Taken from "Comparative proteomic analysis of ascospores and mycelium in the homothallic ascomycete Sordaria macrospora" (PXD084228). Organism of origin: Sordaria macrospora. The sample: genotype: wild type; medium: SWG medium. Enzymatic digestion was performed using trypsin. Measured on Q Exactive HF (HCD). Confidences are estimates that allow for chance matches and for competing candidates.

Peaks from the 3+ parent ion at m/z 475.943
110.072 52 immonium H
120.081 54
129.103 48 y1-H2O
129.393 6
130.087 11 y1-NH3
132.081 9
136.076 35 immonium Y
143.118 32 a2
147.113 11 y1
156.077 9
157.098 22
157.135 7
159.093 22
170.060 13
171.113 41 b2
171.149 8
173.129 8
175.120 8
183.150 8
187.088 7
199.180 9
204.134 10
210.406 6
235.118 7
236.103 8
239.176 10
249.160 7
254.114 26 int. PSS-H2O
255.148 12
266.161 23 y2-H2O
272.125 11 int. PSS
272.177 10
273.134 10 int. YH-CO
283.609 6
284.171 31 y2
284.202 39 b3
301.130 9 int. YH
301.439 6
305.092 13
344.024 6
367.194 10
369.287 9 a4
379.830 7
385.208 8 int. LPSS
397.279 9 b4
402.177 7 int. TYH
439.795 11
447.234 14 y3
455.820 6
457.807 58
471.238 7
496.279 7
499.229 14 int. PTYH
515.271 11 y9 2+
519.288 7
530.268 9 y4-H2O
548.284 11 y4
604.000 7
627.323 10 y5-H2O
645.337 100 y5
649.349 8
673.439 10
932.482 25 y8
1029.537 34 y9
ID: IGILPSSLPTYHK
Certainty: 0.99
Modified residues: none | Molecular formula: C67H108N16O18 | Matched intensity: 60% | Protein: non-specific serine/threonine protein kinase (SMACR_03134, A0A8S9A0L4) | Taxon: Sordaria macrospora